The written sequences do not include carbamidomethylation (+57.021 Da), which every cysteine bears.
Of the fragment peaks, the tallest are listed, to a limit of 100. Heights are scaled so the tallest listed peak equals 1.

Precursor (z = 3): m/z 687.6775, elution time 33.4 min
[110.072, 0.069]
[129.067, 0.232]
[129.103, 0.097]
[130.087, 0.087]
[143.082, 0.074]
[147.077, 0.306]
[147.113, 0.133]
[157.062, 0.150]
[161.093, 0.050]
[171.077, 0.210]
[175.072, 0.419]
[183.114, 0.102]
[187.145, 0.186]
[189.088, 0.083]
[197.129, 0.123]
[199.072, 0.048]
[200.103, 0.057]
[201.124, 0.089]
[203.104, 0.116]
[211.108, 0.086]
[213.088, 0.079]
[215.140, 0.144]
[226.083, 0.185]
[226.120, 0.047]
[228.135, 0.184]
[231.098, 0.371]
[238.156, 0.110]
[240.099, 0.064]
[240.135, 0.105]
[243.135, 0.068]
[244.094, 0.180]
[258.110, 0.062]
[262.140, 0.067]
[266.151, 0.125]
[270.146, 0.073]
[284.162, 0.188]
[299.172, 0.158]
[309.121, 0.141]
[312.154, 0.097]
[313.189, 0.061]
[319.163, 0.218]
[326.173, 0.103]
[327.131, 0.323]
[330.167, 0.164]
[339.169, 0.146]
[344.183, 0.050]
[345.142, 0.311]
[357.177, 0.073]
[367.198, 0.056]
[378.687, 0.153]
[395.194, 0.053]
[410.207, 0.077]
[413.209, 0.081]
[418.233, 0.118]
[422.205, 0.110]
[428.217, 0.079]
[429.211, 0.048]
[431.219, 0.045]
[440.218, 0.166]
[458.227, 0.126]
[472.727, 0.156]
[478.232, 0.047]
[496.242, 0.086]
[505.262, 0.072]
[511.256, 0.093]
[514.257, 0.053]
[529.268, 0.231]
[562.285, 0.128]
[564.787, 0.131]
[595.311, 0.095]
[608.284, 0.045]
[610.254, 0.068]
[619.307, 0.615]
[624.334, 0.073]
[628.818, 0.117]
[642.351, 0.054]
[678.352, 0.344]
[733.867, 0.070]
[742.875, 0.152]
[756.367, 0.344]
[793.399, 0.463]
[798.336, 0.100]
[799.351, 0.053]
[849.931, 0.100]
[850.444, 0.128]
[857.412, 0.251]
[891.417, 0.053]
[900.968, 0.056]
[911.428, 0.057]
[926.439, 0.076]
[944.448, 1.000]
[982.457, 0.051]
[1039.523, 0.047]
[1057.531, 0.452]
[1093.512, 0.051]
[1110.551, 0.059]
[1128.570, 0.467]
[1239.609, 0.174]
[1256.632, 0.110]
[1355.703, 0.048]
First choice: SSSTLTEVQAISTHGGSVGDK
How sure: almost certain
Mods: none; Chemical formula: C84H141N25O35; Theoretical neutral mass: 2060.0022 Da; Precursor mass error: +4.1 ppm; Matched intensity: 74%; Backbone bonds with an ion: 17 of 20
Ions assigned: 147.113 is y1; 262.140 is y2; 319.163 is y3; 418.233 is y4; 505.262 is y5; 562.285 is y6; 619.307 is y7; 756.367 is y8; 378.687 is y8 2+; 857.412 is y9; 429.211 is y9 2+; 944.448 is y10; 472.727 is y10 2+; 1057.531 is y11; 529.268 is y11 2+; 1128.570 is y12; 564.787 is y12 2+; 1256.632 is y13; 628.818 is y13 2+; 1355.703 is y14; 678.352 is y14 2+; 742.875 is y15 2+; 793.399 is y16 2+; 175.072 is b2; 129.103 is y1-H2O; 130.087 is y1-NH3; 926.439 is y10-H2O; 1039.523 is y11-H2O; 1110.551 is y12-H2O; 1239.609 is y13-NH3; 733.867 is y15-H2O 2+; 157.062 is b2-H2O; 244.094 is b3-H2O; 345.142 is b4-H2O; 458.227 is b5-H2O; 147.077 is a2; 161.093 is ST-CO internal; 171.077 is ST-H2O internal; 183.114 is IS-H2O internal; 187.145 is TL-CO internal; 189.088 is ST internal; 197.129 is TL-H2O internal; 200.103 is QA internal; 201.124 is IS internal; 203.104 is TE-CO internal; 213.088 is TE-H2O internal; 215.140 is TL internal; 228.135 is VQ internal; 231.098 is TE internal; 299.172 is VQA internal; 312.154 is TEV-H2O internal; 313.189 is QAI internal; 326.173 is LTE-H2O internal; 330.167 is TEV internal; 339.169 is EVQ-H2O internal; 344.183 is LTE internal; 357.177 is EVQ internal; 428.217 is EVQA internal; 110.072 is immonium H

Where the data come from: The sample is from Homo sapiens. Fragmentation was carried out by HCD.